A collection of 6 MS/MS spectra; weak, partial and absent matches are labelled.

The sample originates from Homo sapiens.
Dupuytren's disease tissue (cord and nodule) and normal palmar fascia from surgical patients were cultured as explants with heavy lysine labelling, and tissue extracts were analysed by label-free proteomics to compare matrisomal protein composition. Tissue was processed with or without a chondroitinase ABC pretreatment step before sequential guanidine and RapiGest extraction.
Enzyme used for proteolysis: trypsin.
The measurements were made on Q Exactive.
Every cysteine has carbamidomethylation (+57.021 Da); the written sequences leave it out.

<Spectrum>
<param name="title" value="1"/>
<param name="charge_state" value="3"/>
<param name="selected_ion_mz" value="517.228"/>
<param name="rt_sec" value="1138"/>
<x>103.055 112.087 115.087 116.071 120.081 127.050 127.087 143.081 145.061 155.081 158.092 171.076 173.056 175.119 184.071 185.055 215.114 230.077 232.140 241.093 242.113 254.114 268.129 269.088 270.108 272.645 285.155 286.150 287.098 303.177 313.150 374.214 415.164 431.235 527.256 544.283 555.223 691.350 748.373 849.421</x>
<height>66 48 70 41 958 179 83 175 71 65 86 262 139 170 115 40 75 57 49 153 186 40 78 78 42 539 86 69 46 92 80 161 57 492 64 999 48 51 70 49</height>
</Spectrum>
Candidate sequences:
1. GDGGPP(+15.99)GM(+15.99)TGFP(+15.99)GAAGR (40%)
2. GDGGP(+15.99)P(+15.99)GMTGFP(+15.99)GAAGR (30%)
3. other (30%)
The fragments leave the site open.
Assignments, assuming the first:
R-NH3 immonium	112.087
int(AA-CO)	115.087
F immonium	120.081
int(GP-CO)	127.087
int(AA)	143.081
a2	145.061
int(GP)	155.081
y1-NH3	158.092
int(P(+15.99)G)	171.076
b2	173.056
y1	175.119
y2-NH3	215.114
b3	230.077
y2	232.140
int(P(+15.99)GA)	242.113
int(GPP(+15.99))	268.129
b4-H2O	269.088
y6²⁺	272.645
y3-NH3	286.150
b4	287.098
y3	303.177
int(P(+15.99)GAA)	313.150
y4	374.214
int(PP(+15.99)GM(+15.99))	415.164
y5	431.235
y6-NH3	527.256
y6	544.283
y7	691.350
y8	748.373
y9	849.421

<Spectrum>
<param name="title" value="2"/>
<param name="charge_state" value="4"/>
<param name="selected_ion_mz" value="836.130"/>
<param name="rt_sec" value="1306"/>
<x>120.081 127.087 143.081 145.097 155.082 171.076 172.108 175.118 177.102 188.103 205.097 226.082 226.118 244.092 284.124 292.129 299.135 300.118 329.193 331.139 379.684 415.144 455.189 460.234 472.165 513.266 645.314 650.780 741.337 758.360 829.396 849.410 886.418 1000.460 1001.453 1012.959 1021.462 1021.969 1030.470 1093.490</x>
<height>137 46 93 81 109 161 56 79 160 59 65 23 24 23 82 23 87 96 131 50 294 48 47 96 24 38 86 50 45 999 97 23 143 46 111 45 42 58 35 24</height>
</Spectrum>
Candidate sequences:
1. GFSGLDGAKGDAGP(+15.99)AGPKGEP(+15.99)GSP(+15.99)GENGAP(+15.99)GQMGPR (30%)
2. other (70%)
Assignments:
F immonium	120.081
int(GP-CO)	127.087
int(GP(+15.99)-CO)	143.081
int(GP)	155.082
int(GP(+15.99))	171.076
y1	175.118
a2	177.102
b2	205.097
int(EN-H2O)	226.082
int(AGP)	226.118
int(EN)	244.092
b3	292.129
int(P(+15.99)GQ)	299.135
int(GEP(+15.99))	300.118
y3	329.193
b4-H2O	331.139
y7²⁺	379.684
y4	460.234
y6	645.314
y7-NH3	741.337
y7	758.360
y8	829.396
y9	886.418
y10	1000.460
y21²⁺	1012.959
b23²⁺	1021.969

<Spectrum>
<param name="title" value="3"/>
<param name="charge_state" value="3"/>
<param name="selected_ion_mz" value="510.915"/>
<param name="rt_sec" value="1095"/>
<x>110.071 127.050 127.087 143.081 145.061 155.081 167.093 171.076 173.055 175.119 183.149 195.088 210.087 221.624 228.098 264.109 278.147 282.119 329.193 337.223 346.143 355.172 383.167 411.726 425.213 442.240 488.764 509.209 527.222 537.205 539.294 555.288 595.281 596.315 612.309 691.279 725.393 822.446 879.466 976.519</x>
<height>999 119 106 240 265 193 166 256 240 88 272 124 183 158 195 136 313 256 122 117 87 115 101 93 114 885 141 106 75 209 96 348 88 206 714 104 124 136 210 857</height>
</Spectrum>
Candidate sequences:
1. DGTSGHPGPIGP(+15.99)P(+15.99)GPR (90%)
Assignments:
H immonium	110.071
int(PG-CO)	127.087
int(GP(+15.99)-CO)	143.081
a2	145.061
int(PG)	155.081
int(GH-CO)	167.093
int(GP(+15.99))	171.076
b2	173.055
y1	175.119
int(GH)	195.088
y4²⁺	221.624
int(SGH-H2O)	264.109
y5²⁺	278.147
int(SGH)	282.119
y3	329.193
b8-H2O²⁺	346.143
int(TSGH)	383.167
y8²⁺	411.726
y4-NH3	425.213
y4	442.240
y10²⁺	488.764
b6-H2O	537.205
y5	555.288
y6-NH3	595.281
y6	612.309
b8-H2O	691.279
y7	725.393
y8	822.446
y9	879.466
y10	976.519

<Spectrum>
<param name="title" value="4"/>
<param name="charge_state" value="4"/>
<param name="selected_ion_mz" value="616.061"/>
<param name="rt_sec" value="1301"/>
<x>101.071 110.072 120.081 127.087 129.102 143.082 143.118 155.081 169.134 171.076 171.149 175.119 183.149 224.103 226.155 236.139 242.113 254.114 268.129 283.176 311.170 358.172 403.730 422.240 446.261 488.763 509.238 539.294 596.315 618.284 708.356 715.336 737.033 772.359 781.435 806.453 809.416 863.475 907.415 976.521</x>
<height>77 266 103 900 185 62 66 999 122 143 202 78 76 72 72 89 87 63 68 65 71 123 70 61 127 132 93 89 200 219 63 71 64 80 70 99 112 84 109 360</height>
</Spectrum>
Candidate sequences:
1. GPVGPSGPPGKDGTSGHP(+15.99)GPIGPP(+15.99)GPR (35%)
2. other (65%)
Assignments:
H immonium	110.072
a2	127.087
int(P(+15.99)G-CO)	143.082
b2	155.081
int(P(+15.99)G)	171.076
y1	175.119
int(GPS-H2O)	224.103
a3	226.155
b3-H2O	236.139
int(GPS)	242.113
int(P(+15.99)GP)	268.129
a4	283.176
b4	311.170
int(GKDG)	358.172
y8²⁺	403.730
y10²⁺	488.763
y5	539.294
y6	596.315
y15²⁺	708.356
y8	806.453
y9	863.475
y10	976.521

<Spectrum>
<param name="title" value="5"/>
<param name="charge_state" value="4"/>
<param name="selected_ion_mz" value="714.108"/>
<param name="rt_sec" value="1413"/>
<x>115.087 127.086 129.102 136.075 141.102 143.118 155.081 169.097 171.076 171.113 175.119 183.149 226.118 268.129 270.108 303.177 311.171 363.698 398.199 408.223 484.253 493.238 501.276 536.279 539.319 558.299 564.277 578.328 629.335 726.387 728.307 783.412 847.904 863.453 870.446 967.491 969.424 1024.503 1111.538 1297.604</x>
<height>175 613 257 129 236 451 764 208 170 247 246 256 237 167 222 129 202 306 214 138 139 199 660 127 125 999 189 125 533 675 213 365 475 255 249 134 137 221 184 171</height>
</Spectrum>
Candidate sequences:
1. GLTGPIGPP(+15.99)GPAGAPGDKGESGPSGPAGPTGAR (65%)
2. other (35%)
Assignments:
int(GP-CO)	127.086
int(PA-CO)	141.102
a2	143.118
int(GP)	155.081
int(PA)	169.097
int(P(+15.99)G)	171.076
b2	171.113
y1	175.119
int(GPA)	226.118
int(GPP(+15.99))	268.129
int(PGD)	270.108
y3	303.177
b4-H2O	311.171
y8²⁺	363.698
b5-H2O	408.223
y11²⁺	484.253
int(PP(+15.99)GPAG)	493.238
y5	501.276
b6	539.319
y6	558.299
b7-H2O	578.328
y7	629.335
y8	726.387
y9	783.412
y19²⁺	847.904
b10	863.453
y10	870.446
y11	967.491
y12	1024.503
y13	1111.538
y15	1297.604

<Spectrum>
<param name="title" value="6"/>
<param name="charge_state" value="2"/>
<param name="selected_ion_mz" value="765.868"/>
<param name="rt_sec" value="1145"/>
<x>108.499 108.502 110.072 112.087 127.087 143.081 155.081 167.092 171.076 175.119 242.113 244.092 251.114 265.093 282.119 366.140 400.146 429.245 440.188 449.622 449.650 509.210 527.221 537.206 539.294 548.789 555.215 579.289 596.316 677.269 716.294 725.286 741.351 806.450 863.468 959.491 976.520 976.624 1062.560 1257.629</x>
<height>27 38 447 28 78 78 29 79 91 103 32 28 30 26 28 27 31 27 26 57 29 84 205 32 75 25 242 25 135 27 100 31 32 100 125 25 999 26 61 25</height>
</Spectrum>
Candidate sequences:
1. DGTSGHP(+15.99)GPIGPP(+15.99)GPR (35%)
2. other (65%)
Assignments:
H immonium	110.072
R-NH3 immonium	112.087
int(GP-CO)	127.087
int(P(+15.99)G-CO)	143.081
int(GP)	155.081
int(P(+15.99)G)	171.076
y1	175.119
int(HP(+15.99))	251.114
int(SGH)	282.119
b5-H2O	400.146
a6	527.221
b6-H2O	537.206
y5	539.294
b6	555.215
y6-NH3	579.289
y6	596.316
b8	725.286
y8	806.450
y9	863.468
y10-NH3	959.491
y10	976.520
y13	1257.629